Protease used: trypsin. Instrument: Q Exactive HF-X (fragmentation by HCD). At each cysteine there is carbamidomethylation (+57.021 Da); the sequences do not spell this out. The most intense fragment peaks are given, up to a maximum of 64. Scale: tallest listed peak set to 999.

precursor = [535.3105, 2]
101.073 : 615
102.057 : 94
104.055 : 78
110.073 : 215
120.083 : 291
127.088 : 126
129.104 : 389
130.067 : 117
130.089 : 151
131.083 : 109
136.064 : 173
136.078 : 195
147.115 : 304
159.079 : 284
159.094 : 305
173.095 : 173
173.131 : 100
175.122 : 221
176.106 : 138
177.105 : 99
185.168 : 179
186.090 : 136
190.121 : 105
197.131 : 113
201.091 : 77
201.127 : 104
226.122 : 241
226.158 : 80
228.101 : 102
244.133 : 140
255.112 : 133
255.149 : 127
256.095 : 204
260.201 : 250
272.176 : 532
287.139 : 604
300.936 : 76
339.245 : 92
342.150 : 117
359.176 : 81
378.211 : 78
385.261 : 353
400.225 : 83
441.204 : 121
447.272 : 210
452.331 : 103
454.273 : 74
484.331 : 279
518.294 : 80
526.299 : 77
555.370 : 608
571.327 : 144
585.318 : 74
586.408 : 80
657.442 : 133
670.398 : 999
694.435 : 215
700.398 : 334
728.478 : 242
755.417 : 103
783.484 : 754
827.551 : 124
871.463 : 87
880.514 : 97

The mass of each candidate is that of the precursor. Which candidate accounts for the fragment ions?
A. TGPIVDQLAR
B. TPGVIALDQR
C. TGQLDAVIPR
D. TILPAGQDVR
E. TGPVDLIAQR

Option C.

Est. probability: 0.99
Annotated peaks: 670.398 [y6] | 783.484 [y7] | 101.073 [Imm-Q] | 555.370 [y5] | 287.139 [b3] | 272.176 [y2] | 385.261 [y3] | 159.079 [b2] | 484.331 [y4] | 175.122 [y1] | 447.272 [y8-H2O^2] | 255.149 [y2-NH3] | 131.083 [a2] | 400.225 [b4]